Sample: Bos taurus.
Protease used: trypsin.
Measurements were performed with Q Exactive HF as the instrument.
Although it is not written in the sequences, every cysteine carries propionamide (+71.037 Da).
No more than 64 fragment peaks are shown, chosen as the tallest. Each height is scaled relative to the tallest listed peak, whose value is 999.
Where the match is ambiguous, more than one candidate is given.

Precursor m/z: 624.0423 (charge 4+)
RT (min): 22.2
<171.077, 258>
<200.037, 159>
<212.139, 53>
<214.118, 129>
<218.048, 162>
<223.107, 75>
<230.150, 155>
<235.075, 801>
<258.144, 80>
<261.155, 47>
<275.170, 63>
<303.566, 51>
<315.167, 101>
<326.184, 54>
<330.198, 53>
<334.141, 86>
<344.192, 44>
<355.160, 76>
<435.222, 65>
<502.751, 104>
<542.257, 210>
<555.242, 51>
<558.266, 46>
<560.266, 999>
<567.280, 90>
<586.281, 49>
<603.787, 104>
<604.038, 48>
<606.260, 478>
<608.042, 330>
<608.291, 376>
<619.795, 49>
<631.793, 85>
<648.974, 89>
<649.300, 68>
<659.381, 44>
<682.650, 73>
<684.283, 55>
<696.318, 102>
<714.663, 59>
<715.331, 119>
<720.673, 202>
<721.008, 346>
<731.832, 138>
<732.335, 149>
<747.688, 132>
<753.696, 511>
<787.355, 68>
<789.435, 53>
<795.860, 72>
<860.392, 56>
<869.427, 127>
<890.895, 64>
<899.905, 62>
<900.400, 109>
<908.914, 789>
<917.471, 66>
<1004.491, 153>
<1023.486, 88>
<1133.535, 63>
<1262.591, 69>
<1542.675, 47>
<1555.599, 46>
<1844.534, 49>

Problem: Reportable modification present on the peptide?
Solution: Yes, it is modified: oxidation on M2.

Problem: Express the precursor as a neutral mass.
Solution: Evaluating 4 × (m/z − 1.00728) gives 2492.140 Da.

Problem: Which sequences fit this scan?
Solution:
1. SM(ox)VNTKPEQAEEESEEVREQK - 99%

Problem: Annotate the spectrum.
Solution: 171.077 -> b2-CH4SO, 212.139 -> int TK-H2O, 214.118 -> int VN, 230.150 -> int TK, 235.075 -> b2, 258.144 -> y2-NH3, 275.170 -> y2, 315.167 -> int VNT, 326.184 -> int NTK-H2O, 330.198 -> y5²⁺, 334.141 -> b3, 344.192 -> int NTK, 355.160 -> int PEQ, 502.751 -> y8²⁺, 555.242 -> int PEQAE, 558.266 -> y9-H2O²⁺, 567.280 -> y9²⁺, 608.042 -> p-CH4SO⁴⁺, 608.291 -> p-CH4SO⁴⁺ 13C, 619.795 -> p-NH3⁴⁺, 631.793 -> y10²⁺, 648.974 -> y16³⁺, 659.381 -> y5, 682.650 -> y17³⁺, 684.283 -> int PEQAEE, 696.318 -> y11²⁺, 720.673 -> y18³⁺, 721.008 -> y18³⁺ 13C, 731.832 -> y12²⁺, 732.335 -> y12²⁺ 13C, 753.696 -> y19³⁺, 787.355 -> y13-NH3²⁺, 795.860 -> y13²⁺, 860.392 -> y14²⁺, 899.905 -> y15-H2O²⁺, 900.400 -> y15-NH3²⁺, 908.914 -> y15²⁺, 917.471 -> y7, 1004.491 -> y8, 1023.486 -> y17²⁺, 1133.535 -> y9, 1262.591 -> y10

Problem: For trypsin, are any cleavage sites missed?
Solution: Number missed: 1, directly after R18.

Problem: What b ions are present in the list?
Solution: b2 and b3.